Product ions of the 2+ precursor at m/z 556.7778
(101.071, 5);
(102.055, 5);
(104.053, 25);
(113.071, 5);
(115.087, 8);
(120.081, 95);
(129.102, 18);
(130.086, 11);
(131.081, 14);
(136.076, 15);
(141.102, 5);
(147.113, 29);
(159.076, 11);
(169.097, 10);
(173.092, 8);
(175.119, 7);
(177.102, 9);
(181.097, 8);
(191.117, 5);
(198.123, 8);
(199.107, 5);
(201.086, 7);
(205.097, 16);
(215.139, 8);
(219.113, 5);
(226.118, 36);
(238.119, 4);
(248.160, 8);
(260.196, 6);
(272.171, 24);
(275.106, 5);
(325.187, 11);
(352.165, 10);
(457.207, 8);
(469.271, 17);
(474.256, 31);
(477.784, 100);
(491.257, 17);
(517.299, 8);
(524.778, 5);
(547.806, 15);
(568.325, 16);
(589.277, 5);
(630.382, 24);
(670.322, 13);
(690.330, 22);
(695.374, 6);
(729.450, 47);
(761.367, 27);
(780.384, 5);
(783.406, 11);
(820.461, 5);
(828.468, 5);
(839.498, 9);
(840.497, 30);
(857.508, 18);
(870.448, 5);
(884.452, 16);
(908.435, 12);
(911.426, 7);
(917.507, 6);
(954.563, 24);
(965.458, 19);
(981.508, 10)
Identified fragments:
  104.053 Imm-M
  129.102 y_1-18
  130.086 y_1-17
  136.076 Imm-Y
  147.113 y_1
  491.257 y_9^2+
  524.778 p-64^2+
  670.322 y_6
  783.406 y_7
  820.461 y_8-64
  884.452 y_8
  917.507 y_9-64
  981.508 y_9
Peptide candidates:
- MPTLAAM[+15.9949]AYK, probability 90%
Calculated monoisotopic mass: 1111.5406 Da | Intensity explained: 18% | Cleavages seen: 5 of 9 | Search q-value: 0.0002 | Stretches of unproven order: A5-Y9
Likely interfering peptide: FGFATDPETK/2 at m/z 556.77, with b_2 205.097, y_2 248.160, b_3 352.165, y_4 474.256, y_6 690.330, y_7 761.367, y_8 908.435, y_9 965.458

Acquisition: The protease used was trypsin. Fragmentation was carried out by HCD, with Orbitrap Exploris 480 as the instrument.